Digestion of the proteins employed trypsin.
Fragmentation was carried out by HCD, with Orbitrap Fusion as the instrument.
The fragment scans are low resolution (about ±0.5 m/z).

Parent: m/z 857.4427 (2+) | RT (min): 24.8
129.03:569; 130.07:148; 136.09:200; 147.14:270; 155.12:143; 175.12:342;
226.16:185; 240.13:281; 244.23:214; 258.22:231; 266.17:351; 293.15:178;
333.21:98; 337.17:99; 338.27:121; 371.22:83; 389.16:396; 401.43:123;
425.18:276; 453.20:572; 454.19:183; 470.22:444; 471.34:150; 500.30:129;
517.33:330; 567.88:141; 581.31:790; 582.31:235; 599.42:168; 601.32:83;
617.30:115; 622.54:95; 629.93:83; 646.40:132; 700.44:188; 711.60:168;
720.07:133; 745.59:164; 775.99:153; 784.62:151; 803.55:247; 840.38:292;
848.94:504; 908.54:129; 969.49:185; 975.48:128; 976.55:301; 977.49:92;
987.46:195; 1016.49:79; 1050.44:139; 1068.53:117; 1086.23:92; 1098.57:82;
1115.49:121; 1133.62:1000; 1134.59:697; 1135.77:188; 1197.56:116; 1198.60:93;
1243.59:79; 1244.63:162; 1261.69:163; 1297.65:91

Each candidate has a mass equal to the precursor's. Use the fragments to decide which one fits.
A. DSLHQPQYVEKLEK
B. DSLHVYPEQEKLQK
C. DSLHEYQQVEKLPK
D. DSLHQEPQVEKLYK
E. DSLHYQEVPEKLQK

The answer is DSLHQPQYVEKLEK, option A. A count of matched b and y ions gives 16 for A, 10 for B, 8 for C, 10 for D and 8 for E.

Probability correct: 0.99
Matched peaks:
y1	147.14
y3	389.16
y4	517.33
y5	646.40
y6	745.59
y7	908.54
y9	1133.62
y10	1261.69
b4	453.20
b5	581.31
b8	969.49
b9	1068.53
b10	1197.56
b10 2+	599.42
y1-H2O	129.03
y3-H2O	371.22
y4-NH3	500.30
y10-H2O	1243.59
y10-NH3	1244.63
b9-H2O	1050.44
a2	175.12
a4	425.18
a11	1297.65
immonium Y	136.09
b4 13C	454.19
b5 13C	582.31
y9 13C	1134.59
b10 13C	1198.60